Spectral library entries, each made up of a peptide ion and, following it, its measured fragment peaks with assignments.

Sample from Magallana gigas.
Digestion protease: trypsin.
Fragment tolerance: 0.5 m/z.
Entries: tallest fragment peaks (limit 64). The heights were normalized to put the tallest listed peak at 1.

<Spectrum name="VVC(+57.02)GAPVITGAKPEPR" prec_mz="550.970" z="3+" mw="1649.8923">
<MZ>171.2 199.2 272.3 359.3 428.6 429.4 437.4 472.3 473.2 475.8 478.4 479.3 485.2 486.2 487.3 493.6 498.6 503.1 510.6 512.2 515.2 516.2 518.1 518.8 521.8 524.3 527.1 529.1 529.9 532.5 533.4 534.3 535.3 536.0 537.3 538.7 539.5 541.5 542.4 543.4 544.5 559.5 571.9 583.0 584.0 610.4 617.2 618.6 638.0 641.7 647.1 647.9 657.6 658.4 670.4 683.1 690.5 697.5 713.2 727.2 728.0 830.4 873.5 874.5</MZ>
<ab>0.016 0.041 0.045 0.050 0.035 0.026 0.028 0.031 0.020 0.052 0.014 0.015 0.568 0.016 0.030 0.015 0.044 0.015 0.017 0.017 0.018 0.030 0.078 0.031 0.022 0.051 0.016 0.029 0.033 0.034 0.100 0.064 0.019 0.022 0.014 0.038 0.065 0.205 0.139 0.024 0.044 0.016 0.015 0.102 0.024 0.016 0.015 0.022 0.124 0.026 0.354 0.053 0.016 0.022 0.019 0.027 0.049 0.015 0.038 1.000 0.203 0.015 0.041 0.022</ab>
<ann>"" "b2" "y2" "b3" "" "" "" "" "" "" "" "" "y9²⁺ or y14³⁺" "" "b5" "" "" "" "" "" "" "" "" "" "" "" "" "" "" "" "" "" "" "" "" "" "" "" "" "" "" "" "" "y11²⁺" "" "" "" "y12²⁺" "y13-H2O²⁺" "" "y13²⁺" "" "" "" "" "" "b14²⁺" "" "" "y14²⁺" "" "" "" ""</ann>
</Spectrum>
Probability: 99%